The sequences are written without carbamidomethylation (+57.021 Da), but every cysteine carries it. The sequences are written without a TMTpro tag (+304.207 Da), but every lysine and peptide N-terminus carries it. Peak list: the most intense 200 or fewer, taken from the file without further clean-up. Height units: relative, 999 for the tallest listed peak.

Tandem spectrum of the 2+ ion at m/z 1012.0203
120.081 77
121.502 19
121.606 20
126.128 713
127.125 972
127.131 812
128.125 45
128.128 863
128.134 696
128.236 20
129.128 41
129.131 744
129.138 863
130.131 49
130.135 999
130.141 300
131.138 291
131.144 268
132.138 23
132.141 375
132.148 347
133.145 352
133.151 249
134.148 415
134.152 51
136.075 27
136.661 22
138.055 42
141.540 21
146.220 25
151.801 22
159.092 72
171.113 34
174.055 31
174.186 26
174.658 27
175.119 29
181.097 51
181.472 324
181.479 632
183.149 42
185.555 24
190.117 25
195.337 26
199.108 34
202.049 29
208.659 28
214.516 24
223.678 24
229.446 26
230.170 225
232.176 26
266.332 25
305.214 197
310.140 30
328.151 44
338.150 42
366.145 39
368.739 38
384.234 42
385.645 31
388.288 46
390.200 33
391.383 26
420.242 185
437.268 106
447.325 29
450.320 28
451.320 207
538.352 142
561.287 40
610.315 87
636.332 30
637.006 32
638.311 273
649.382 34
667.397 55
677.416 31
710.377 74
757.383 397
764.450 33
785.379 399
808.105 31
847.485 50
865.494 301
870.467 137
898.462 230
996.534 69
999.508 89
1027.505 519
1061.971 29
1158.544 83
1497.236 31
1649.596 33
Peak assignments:
y(1): 451.320
y(2): 538.352
y(3): 667.397
y(5): 865.494
y(6): 996.534
b(1): 420.242
b(2): 638.311
b(3): 785.379
b(4): 898.462
b(5): 1027.505
b(6): 1158.544
y(3)-H2O: 649.382
y(5)-H2O: 847.485
a(2): 610.315
a(3): 757.383
a(4): 870.467
a(5): 999.508
internal-PT-CO: 171.113
internal-PT-H2O: 181.097
internal-PT: 199.108
internal-PTE-H2O: 310.140
internal-PTE: 328.151
internal-W[Dioxidation]F-CO: 338.150
internal-W[Dioxidation]F: 366.145
internal-FIE: 390.200
Imm-F: 120.081
Imm-W: 159.092
intact tag: 305.214
reporter ion: 126.128
reporter ion: 127.125
reporter ion: 127.131
reporter ion: 128.125
reporter ion: 128.128
reporter ion: 128.134
reporter ion: 129.128
reporter ion: 129.131
reporter ion: 129.138
reporter ion: 130.131
reporter ion: 130.135
reporter ion: 130.141
reporter ion: 131.138
reporter ion: 131.144
reporter ion: 132.138
reporter ion: 132.141
reporter ion: 132.148
reporter ion: 133.145
reporter ion: 133.151
reporter ion: 134.148
reporter ion: 134.152
Candidate: DW[Dioxidation]FIEMPTESK
Conf.: 90%
PTMs: dioxidation on W2
Calculated mass: 2022.0265 Da
Error: -0.2 ppm
Share of listed intensity explained: 84%
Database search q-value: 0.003
Taxon: Mus musculus

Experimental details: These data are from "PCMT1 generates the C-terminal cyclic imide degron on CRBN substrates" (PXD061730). The study's record names Homo sapiens and Mus musculus. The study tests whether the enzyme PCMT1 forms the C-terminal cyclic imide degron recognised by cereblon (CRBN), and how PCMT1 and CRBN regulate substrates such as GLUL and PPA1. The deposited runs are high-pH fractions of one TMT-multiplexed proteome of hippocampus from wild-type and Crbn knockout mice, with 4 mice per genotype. Recorded for this sample: run type: fraction series; material: hippocampus; tmt channels: wild type and Crbn knockout mice (4 each); fraction: 10. The enzyme used for digestion was trypsin. The peptide ions were fragmented by HCD; the mass spectrometer was Orbitrap Eclipse.